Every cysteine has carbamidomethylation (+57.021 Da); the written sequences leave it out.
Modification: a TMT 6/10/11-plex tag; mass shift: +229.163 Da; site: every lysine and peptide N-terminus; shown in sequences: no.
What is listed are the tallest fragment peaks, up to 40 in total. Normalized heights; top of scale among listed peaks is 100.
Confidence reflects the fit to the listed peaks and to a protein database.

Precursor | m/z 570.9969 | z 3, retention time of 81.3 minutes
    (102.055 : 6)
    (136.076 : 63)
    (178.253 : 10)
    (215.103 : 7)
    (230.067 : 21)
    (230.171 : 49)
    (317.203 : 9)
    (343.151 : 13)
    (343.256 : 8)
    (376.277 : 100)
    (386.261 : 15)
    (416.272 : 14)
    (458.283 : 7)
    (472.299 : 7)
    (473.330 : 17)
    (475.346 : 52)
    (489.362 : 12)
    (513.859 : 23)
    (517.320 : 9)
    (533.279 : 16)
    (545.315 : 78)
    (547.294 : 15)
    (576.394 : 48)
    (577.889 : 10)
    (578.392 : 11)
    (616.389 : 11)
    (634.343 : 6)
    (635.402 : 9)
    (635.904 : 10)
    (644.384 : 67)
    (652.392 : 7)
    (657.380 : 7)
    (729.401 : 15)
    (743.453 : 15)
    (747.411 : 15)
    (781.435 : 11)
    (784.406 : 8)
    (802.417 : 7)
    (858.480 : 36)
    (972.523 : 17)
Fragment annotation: y1 +K 376.277 | y2 +V 475.346 | y3 +T 576.394 | b1 +S 317.203 | b2 +V 416.272 | b3 +E 545.315 | b4 +V 644.384 | b5 +V 743.453 | b6 +D 858.480 | b7 +N 972.523 | a3 517.320 | a4 616.389 | int. VD 215.103 | E immonium 102.055 | Y immonium 136.076 | whole tag 230.171
Interpretation: SVEVVDNYTVK
Match confidence: 99%
Modifications: only the fixed ones
Precursor mass error: +4.9 ppm
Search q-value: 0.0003
Protein's organism: Desulfitobacterium hafniense
Precursor neutral mass: 1709.969 Da
Stretches of unproven order: none

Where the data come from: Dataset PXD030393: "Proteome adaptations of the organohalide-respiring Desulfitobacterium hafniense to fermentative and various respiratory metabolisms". Source organism: Desulfitobacterium hafniense DCB-2. The sample: strain: DCB-2; material: cells; extract: OFF-Gel peptide fraction; fraction: 01. The enzyme used for digestion was trypsin. MS2 spectra: HCD, acquired on Orbitrap Fusion Lumos.